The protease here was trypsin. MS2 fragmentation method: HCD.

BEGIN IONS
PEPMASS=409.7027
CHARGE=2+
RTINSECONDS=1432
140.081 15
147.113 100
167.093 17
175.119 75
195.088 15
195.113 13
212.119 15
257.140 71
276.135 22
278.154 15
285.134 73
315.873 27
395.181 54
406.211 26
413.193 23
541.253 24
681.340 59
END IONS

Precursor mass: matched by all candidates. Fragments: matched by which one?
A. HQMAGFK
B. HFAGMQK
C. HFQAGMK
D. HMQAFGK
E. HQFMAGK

(C)
b and y ions that find a matching peak: 2 for A, 5 for B, 7 for C, 2 for D and 4 for E.

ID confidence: 0.99
Peak annotations:
  147.113 y1
  257.140 a2
  276.135 int(FQ)
  278.154 y2
  285.134 b2
  395.181 b3-H2O
  406.211 y4
  413.193 b3
  541.253 b5
  681.340 y6